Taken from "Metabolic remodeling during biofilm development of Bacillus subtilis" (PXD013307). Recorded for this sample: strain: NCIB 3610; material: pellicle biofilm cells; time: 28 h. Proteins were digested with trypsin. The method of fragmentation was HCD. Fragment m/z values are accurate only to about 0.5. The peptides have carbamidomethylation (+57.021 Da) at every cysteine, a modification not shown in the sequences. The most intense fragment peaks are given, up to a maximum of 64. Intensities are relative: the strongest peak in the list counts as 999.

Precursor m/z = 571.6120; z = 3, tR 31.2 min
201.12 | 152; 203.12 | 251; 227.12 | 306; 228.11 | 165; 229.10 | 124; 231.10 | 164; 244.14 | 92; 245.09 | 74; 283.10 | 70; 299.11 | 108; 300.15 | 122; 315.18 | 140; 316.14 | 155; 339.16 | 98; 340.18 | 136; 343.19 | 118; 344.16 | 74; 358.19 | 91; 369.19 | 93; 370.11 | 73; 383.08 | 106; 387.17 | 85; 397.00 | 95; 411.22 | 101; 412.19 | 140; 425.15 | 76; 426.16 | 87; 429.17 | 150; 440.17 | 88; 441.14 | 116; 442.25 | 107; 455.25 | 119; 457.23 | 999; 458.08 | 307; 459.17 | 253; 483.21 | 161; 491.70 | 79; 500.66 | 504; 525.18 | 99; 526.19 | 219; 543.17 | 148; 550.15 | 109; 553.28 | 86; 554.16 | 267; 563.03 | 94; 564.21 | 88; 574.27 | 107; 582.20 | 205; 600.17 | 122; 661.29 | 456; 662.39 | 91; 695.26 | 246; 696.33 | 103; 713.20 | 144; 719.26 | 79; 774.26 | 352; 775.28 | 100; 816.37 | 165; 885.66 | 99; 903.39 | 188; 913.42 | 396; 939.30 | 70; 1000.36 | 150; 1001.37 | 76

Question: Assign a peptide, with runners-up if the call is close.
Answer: SNHSSSIPELSDNGIR
Posterior probability: 0.99

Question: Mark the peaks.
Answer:
- 459.17: y4
- 574.27: y5
- 661.29: y6
- 774.26: y7
- 903.39: y8
- 1000.36: y9
- 500.66: y9^2
- 339.16: b3
- 426.16: b4
- 600.17: b6
- 939.30: b9
- 441.14: y4-H2O
- 491.70: y9-H2O^2
- 695.26: b7-H2O
- 713.20: b7 or b14^2
- 662.39: y6 iso1
- 696.33: b7-H2O iso1
- 775.28: y7 iso1
- 1001.37: y9 iso1

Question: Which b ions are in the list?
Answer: b3, b4, b6 and b9.